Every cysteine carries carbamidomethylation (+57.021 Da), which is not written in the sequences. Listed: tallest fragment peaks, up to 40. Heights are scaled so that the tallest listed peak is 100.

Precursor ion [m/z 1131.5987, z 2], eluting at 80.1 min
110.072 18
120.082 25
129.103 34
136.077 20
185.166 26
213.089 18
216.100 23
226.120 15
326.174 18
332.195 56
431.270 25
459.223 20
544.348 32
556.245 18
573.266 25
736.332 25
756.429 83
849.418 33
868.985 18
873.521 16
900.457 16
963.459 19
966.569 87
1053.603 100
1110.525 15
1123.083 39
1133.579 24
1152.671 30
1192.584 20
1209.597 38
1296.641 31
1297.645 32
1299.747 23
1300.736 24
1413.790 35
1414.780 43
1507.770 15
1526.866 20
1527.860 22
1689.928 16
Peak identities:
332.195: y3
544.348: y5
756.429: y7
966.569: y9
1053.603: y10
1152.671: y11
1299.747: y12
1413.790: y13
1526.866: y14
1689.928: y15
216.100: b2
459.223: b4
573.266: b5
736.332: b6
849.418: b7
963.459: b8
1110.525: b9
1209.597: b10
1296.641: b11
129.103: y1-18
556.245: b5-17
1123.083: precursor-17^2
213.089: internal PD
326.174: internal LPD
120.082: Imm-F
136.077: Imm-Y
1297.645: b11 13C
1527.860: y14 13C
Peptide call: NTDKNYLNFVSPLPDIVGQK, 99%
Modified residues: none
Molecular formula: C102H160N26O32
Calculated monoisotopic mass: 2261.1692 Da
Error: +6.0 ppm
Neutral mass: 2261.183 Da
Order not shown by the fragments: N1-T2, D3-K4, P12-L13, P14-D15, I16-V17, G18-K20

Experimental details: In terms of species, the sample is from Homo sapiens. The sample: extract: whole proteome; method: triplex SILAC (light/medium/heavy), basic reversed-phase fractionation, Q Exactive; silac mix: light DMSO, medium lenalidomide 1 uM, heavy lenalidomide 10 uM; fraction: 21. Digestion of the proteins employed trypsin. Fragment ions were generated by HCD.